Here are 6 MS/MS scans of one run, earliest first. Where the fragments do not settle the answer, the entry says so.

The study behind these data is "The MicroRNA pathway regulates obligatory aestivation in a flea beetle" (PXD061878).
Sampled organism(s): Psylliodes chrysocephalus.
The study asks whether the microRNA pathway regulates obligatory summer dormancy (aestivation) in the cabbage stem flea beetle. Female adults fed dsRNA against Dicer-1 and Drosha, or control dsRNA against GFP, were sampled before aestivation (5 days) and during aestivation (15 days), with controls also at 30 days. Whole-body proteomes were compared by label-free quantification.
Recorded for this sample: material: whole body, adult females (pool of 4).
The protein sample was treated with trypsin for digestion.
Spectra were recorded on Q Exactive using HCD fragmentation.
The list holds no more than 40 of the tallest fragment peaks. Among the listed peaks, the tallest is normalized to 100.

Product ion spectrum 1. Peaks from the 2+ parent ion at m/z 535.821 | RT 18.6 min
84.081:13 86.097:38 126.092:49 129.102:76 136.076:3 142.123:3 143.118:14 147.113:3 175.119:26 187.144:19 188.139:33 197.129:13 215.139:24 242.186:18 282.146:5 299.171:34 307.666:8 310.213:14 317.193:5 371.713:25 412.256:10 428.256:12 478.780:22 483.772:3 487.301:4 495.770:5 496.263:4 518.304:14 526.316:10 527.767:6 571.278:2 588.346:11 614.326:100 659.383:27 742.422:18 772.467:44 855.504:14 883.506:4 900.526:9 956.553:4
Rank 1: ITIKPQVDR via the M+1 peak [99%]
Stretches of unproven order: P5-D8
Identified fragments: 84.08 immonium K-NH3, 86.10 immonium L/I, 175.12 y1, 187.14 a2, 197.13 b2-H2O, 215.14 b2, 242.19 internal IK, 307.67 y5++, 310.21 b3-H2O, 371.71 y6++, 428.26 y7++, 478.78 y8++, 526.32 parent-H2O++, 614.33 y5, 742.42 y6, 855.50 y7, 956.55 y8

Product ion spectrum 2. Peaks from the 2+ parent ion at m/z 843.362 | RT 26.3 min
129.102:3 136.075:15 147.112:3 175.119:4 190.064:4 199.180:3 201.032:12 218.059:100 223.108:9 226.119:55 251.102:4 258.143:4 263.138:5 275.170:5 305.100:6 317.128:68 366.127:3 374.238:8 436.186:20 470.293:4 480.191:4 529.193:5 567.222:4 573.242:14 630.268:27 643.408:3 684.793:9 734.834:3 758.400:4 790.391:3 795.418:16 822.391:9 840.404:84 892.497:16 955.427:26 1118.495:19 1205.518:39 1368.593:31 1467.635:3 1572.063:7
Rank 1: GC(cam)VYSYDPIGHC(cam)EK via the M+1 peak [99%]
Stretches of unproven order: G1-C2, P8-I9, C12-E13
Identified fragments: 129.10 y1-H2O, 136.08 immonium Y, 147.11 y1, 190.06 a2, 218.06 b2, 223.11 internal YS-CO, 251.10 internal YS, 258.14 y2-H2O, 263.14 internal VY, 317.13 b3, 366.13 internal SYD, 436.19 y3, 480.19 b4, 529.19 internal YSYD, 567.22 b5, 573.24 y4, 630.27 y5, 684.79 y11++, 822.39 y7-H2O, 840.40 y7, 955.43 y8, 1118.50 y9, 1205.52 y10, 1368.59 y11

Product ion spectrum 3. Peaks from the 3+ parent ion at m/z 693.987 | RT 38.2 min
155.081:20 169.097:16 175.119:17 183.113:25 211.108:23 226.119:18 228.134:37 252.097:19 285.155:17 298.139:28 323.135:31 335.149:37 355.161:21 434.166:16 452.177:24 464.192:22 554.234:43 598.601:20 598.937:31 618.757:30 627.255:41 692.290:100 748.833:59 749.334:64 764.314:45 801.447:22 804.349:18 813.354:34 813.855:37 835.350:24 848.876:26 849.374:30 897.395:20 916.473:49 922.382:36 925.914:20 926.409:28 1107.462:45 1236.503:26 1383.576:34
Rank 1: LNGPAEIFEGQSAHYEC(cam)R via the M+2 peak [99%]
Stretches of unproven order: L1-N2, G10-Q11
Identified fragments: 155.08 internal GP, 169.10 internal PA, 175.12 y1, 211.11 b2-NH3, 226.12 internal GPA, 228.13 b2, 285.16 b3, 298.14 internal PAE, 335.15 y2, 355.16 internal GPAE, 464.19 y3, 554.23 y9++, 598.60 y15+++, 598.94 y15+++ iso1, 618.76 y10++, 627.26 y4, 692.29 y11++, 748.83 y12++, 749.33 y12++ iso1, 764.31 y5, 804.35 y13-H2O++, 813.35 y13++, 813.86 y13++ iso1, 835.35 y6, 848.88 y14++, 849.37 y14++ iso1, 897.40 y15++, 922.38 y7, 925.91 y16++, 926.41 y16++ iso1, 1107.46 y9, 1236.50 y10, 1383.58 y11

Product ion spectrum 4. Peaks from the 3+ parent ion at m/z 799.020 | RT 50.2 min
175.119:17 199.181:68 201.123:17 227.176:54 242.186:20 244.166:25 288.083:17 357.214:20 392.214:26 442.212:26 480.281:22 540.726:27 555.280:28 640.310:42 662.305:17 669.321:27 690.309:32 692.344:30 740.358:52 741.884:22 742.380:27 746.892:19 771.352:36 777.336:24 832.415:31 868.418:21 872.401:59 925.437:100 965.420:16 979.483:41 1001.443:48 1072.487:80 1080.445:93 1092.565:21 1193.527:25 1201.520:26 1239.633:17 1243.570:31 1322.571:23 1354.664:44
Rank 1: MREC(cam)ISSTDLEAETMC(cam)SFVK via the M+1 peak [99%]
Stretches of unproven order: M1-I5, S7-T8, S17-K20
Identified fragments: 201.12 internal IS, 480.28 y4, 540.73 b9++, 640.31 y5, 690.31 b5, 771.35 y6, 777.34 b6, 872.40 y7, 965.42 b8, 1001.44 y8, 1072.49 y9, 1080.45 b9, 1193.53 b10, 1201.52 y10, 1322.57 b11

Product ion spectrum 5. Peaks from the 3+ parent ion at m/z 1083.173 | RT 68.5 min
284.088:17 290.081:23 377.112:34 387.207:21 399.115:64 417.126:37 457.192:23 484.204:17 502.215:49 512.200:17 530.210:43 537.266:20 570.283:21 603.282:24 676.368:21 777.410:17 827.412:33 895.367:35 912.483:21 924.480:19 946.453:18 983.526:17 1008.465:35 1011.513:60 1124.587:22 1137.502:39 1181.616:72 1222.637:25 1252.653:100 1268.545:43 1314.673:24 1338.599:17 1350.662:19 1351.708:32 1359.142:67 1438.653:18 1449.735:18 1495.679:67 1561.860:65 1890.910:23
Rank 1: EGDDLPTEELKEPQAVGGLMELNEDNFEK via the M+1 peak [90%]
Stretches of unproven order: E1-D4, P6-E12, P13-V16, G18-L19, L22-D25, N26-K29
Identified fragments: 284.09 b3-H2O, 399.12 b4-H2O, 417.13 b4, 457.19 internal PTEE, 502.22 a5, 512.20 b5-H2O, 530.21 b5, 537.27 y4, 1008.47 y8, 1137.50 y9, 1268.55 y10, 1338.60 b12-H2O, 1359.14 y24++, 1438.65 y12, 1495.68 y13, 1890.91 y17

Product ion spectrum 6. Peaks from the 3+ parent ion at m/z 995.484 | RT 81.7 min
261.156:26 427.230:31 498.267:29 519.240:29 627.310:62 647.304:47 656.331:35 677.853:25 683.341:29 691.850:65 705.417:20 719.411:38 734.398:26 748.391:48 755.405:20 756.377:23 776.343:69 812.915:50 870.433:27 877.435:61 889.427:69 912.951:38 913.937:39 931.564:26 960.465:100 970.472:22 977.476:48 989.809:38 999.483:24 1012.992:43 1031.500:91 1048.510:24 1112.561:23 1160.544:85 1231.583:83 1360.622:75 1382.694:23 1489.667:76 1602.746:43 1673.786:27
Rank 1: (fo)-RLEAEKDELQAALEEAEAALEQEENK [65%]
Identified fragments: 261.16 y2, 427.23 b3, 498.27 b4, 519.24 y4, 627.31 b5, 647.30 y5, 656.33 b11++, 683.34 b12-NH3++, 691.85 b12++, 748.39 b13++, 755.41 b6, 776.34 y6, 812.92 b14++, 870.43 b7, 877.44 b15++, 889.43 y7, 912.95 b16++, 960.47 y8, 977.48 b17++, 989.81 parent-NH3+++, 999.48 b8, 1012.99 b18++, 1031.50 y9, 1048.51 b19++, 1112.56 b9, 1160.54 y10, 1231.58 y11, 1360.62 y12, 1382.69 b12, 1489.67 y13, 1602.75 y14, 1673.79 y15